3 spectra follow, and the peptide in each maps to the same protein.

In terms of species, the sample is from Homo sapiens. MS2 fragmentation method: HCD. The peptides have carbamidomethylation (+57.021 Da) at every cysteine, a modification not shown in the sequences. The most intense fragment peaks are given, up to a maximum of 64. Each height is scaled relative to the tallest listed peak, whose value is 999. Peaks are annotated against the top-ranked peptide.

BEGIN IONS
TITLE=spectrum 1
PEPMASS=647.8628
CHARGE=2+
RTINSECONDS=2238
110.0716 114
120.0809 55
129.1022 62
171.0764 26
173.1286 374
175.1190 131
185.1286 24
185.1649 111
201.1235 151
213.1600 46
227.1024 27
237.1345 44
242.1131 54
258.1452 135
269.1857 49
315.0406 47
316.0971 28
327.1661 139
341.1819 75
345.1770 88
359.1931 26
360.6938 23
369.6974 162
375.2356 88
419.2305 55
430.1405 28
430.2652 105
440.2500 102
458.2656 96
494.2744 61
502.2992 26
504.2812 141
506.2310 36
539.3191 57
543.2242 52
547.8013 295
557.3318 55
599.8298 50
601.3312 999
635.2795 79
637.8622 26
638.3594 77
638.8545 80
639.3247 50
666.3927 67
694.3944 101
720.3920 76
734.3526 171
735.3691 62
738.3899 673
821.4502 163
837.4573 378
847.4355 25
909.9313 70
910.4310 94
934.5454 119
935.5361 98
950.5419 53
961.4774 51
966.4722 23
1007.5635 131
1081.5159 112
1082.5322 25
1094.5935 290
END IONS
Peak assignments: {"175.1190": "y1+", "375.2356": "y3+", "504.2812": "y4+", "601.3312": "y5+", "738.3899": "y6+", "369.6974": "y6++", "837.4573": "y7+", "419.2305": "y7++", "950.5419": "y8+", "1007.5635": "y9+", "1094.5935": "y10+", "547.8013": "y10++", "201.1235": "b2+", "345.1770": "b4+", "458.2656": "b5+", "557.3318": "b6+", "694.3944": "b7+", "360.6938": "y6-H2O++", "327.1661": "b4-H2O+", "440.2500": "b5-H2O+", "539.3191": "b6-H2O+", "173.1286": "a2+", "430.2652": "a5+", "666.3927": "a7+", "638.8545": "p-H2O++", "185.1649": "int LV-CO", "213.1600": "int LV", "227.1024": "int PE", "237.1345": "int VH", "258.1452": "int LSG", "110.0716": "immonium H"}
Interpretation: SLSGLVHPELSR
Confidence: 99%
Alternative assignments: n/a

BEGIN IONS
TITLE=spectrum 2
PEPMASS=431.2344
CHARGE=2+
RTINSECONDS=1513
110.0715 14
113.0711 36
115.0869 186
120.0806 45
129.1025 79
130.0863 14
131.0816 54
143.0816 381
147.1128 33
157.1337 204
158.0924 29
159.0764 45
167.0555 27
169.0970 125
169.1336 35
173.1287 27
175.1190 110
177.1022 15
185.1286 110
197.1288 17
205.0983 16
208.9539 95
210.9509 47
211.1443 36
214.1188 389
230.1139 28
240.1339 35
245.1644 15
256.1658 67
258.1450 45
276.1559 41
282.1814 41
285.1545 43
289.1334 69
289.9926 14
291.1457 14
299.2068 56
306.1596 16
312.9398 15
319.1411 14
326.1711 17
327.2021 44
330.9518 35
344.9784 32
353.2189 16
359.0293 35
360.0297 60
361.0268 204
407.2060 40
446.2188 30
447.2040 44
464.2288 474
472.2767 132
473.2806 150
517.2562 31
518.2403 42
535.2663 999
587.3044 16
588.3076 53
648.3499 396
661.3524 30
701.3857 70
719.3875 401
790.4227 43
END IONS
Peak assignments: {"175.1190": "y1+", "306.1596": "y2+", "407.2060": "y3+", "464.2288": "y4+", "535.2663": "y5+", "648.3499": "y6+", "719.3875": "y7+", "790.4227": "y8+", "143.0816": "b2+", "214.1188": "b3+", "327.2021": "b4+", "158.0924": "y1-NH3+", "289.1334": "y2-NH3+", "446.2188": "y4-H2O+", "447.2040": "y4-NH3+", "517.2562": "y5-H2O+", "518.2403": "y5-NH3+", "115.0869": "a2+", "299.2068": "a4+", "131.0816": "int GT-CO", "157.1337": "int AL-CO", "159.0764": "int GT", "185.1286": "int AL", "230.1139": "int AGT", "256.1658": "int AAL"}
Interpretation: AAALAGTMR
Confidence: 99%
Alternative assignments: n/a

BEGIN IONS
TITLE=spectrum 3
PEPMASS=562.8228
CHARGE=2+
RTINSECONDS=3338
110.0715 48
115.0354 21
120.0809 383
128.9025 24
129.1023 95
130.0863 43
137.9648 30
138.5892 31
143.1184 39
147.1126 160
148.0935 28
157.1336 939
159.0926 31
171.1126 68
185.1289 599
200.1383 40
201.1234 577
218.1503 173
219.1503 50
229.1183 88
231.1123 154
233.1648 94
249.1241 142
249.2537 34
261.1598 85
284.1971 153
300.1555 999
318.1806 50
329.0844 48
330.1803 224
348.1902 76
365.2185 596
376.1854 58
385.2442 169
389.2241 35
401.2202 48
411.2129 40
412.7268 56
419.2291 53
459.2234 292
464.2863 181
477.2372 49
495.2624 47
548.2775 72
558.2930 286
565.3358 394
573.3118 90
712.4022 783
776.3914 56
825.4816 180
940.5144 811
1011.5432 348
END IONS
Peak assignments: {"147.1126": "y1+", "218.1503": "y2+", "365.2185": "y3+", "464.2863": "y4+", "565.3358": "y5+", "712.4022": "y6+", "825.4816": "y7+", "940.5144": "y8+", "1011.5432": "y9+", "185.1289": "b2+", "300.1555": "b3+", "129.1023": "y1-H2O+", "130.0863": "y1-NH3+", "200.1383": "y2-H2O+", "201.1234": "y2-NH3+", "348.1902": "y3-NH3+", "157.1336": "a2+", "229.1183": "int DI", "231.1123": "int FT-H2O", "233.1648": "int IF-CO", "249.1241": "int FT", "261.1598": "int IF", "318.1806": "int VFA", "376.1854": "int DIF", "419.2291": "int TVFA", "477.2372": "int DIFT", "495.2624": "int FTVF", "120.0809": "immonium F"}
Interpretation: LADIFTVFAK
Confidence: 99%
Alternative assignments: n/a

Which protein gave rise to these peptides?
Very long-chain specific acyl-CoA dehydrogenase, mitochondrial (ACADVL, P49748).

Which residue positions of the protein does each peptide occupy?
LADIFTVFAK (255-264), AAALAGTMR (345-353), SLSGLVHPELSR (520-531).

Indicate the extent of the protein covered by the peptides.
Coverage 5% (31/655 residues).